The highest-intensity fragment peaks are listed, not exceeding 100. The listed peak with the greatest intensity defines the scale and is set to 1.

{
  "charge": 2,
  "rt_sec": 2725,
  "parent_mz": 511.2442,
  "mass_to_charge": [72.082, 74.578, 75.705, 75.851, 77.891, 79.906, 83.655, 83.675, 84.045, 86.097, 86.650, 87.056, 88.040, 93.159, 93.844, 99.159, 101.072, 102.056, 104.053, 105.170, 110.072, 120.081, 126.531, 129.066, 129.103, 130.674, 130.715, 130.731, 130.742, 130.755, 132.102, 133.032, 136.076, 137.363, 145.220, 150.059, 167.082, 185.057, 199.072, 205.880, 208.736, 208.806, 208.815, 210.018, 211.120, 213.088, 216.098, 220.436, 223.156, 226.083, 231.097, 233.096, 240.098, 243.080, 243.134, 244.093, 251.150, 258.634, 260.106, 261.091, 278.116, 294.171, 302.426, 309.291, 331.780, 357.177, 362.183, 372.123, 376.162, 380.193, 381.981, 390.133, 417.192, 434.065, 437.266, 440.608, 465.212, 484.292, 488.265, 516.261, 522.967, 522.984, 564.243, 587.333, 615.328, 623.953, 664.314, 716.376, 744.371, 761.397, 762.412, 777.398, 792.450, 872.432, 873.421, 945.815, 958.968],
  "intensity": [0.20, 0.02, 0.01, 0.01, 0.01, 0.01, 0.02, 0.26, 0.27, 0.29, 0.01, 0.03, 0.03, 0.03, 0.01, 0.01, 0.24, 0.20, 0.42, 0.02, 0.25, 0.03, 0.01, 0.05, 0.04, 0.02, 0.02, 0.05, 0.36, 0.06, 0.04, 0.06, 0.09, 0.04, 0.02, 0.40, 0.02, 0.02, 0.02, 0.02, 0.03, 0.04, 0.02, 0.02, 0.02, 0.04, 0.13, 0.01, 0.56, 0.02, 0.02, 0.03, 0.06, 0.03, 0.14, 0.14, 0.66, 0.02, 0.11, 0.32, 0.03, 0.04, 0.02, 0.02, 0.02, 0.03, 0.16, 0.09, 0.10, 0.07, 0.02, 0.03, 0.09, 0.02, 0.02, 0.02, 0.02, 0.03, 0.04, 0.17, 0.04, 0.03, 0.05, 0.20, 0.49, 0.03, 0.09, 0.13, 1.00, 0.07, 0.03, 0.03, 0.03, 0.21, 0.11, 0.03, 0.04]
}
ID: MERVVEQM - secure
PTMs: none | Elemental formula: C41H72N12O14S2 | Monoisotopic mass: 1020.4732 Da | Precursor mass error: +0.6 ppm | Intensity explained: 50% | Protein match: Major prion protein (PRNP, P04156) | Location: 206-213 | Taxon: Homo sapiens | Stretches of unproven order: M1-E2
Fragment annotation:
72.08 → imm(V)
84.05 → imm(E-H2O)
101.07 → imm(Q)
102.06 → imm(E)
104.05 → imm(M)
150.06 → y1
233.10 → a2
243.08 → b2-H2O
258.63 → b4^2
260.11 → y2-H2O
261.09 → b2
278.12 → y2
357.18 → VEQ internal
390.13 → y3-NH3
417.19 → b3
484.29 → ERVV internal
488.27 → a4
516.26 → b4
587.33 → a5
615.33 → b5
716.38 → a6
744.37 → b6
761.40 → y6
872.43 → b7
873.42 → y7-NH3

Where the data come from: Organism(s): Homo sapiens. The sample: material: lung tumor tissue; clinical group: non-small cell lung carcinoma; extract: MHC class I immunoprecipitation (W6/32), eluted peptides. Which protease was used? None; the peptides were measured undigested. Acquired on orbitrap.